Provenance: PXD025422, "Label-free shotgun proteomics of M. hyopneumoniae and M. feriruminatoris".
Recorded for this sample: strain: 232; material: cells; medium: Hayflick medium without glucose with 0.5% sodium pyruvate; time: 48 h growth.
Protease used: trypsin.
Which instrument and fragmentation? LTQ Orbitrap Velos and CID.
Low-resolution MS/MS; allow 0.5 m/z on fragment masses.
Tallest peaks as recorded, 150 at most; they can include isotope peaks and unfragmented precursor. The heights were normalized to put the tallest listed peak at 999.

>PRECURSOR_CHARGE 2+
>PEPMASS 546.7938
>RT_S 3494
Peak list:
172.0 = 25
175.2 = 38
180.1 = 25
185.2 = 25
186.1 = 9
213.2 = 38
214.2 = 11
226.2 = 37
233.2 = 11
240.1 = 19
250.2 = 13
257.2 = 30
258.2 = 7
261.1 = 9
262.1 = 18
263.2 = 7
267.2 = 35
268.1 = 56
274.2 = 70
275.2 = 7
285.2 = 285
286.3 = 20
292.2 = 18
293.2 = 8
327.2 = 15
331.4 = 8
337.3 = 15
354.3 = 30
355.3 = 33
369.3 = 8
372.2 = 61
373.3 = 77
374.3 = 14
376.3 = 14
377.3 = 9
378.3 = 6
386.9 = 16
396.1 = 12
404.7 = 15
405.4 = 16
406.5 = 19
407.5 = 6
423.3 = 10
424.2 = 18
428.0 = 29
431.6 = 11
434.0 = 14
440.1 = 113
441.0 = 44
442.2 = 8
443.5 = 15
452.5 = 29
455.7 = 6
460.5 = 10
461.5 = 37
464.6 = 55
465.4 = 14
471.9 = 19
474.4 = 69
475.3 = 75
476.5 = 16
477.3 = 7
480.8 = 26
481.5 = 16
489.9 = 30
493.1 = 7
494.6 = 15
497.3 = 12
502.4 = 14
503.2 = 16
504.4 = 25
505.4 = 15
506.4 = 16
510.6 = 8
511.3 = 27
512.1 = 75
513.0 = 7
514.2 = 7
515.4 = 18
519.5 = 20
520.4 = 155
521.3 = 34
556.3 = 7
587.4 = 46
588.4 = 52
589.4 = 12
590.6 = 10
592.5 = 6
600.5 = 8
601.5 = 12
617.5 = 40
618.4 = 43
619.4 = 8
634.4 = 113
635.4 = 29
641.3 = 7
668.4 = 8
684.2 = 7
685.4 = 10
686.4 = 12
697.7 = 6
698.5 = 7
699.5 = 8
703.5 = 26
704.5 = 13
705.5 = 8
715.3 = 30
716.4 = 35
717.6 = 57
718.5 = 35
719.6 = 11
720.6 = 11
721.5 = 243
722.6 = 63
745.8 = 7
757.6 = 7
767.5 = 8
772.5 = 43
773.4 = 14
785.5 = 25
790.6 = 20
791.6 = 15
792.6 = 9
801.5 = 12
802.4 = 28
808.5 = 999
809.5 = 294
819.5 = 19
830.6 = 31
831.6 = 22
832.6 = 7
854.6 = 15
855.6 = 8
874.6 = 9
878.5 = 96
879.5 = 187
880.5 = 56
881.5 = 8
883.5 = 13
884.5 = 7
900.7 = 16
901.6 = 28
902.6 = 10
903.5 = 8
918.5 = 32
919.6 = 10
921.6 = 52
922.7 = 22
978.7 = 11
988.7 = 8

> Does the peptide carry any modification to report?
None.

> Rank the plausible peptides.
NGLSSNFVVR [confident, 99%]

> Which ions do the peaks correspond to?
ion	m/z
y7	808.5
y7 13C	809.5
b3	285.2
y6	721.5
y4	520.4
y5	634.4
y3	373.3
y2	274.2
y6 13C	722.6
b4	372.2
b3-NH3	268.1
y8	921.6
y5-NH3	617.5
y1	175.2
b3-H2O	267.2
y4 13C	521.3
b9	918.5
b4-H2O	354.3
y5 13C	635.4
b9-NH3	901.6
b8-NH3	802.4
b2	172.0
y8 13C	922.7
y3 13C	374.3
b9 13C	919.6
b9-NH3 13C	902.6

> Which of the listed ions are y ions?
y1, y2, y3, y4, y5, y6, y7 and y8.

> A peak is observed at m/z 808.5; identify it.
The peak at m/z 808.5 is y7: the last 7 residues (SSNFVVR), charge 1+.

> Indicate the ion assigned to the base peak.
Ion y7 is the peak at m/z 808.5: the last 7 residues (SSNFVVR), charge 1+.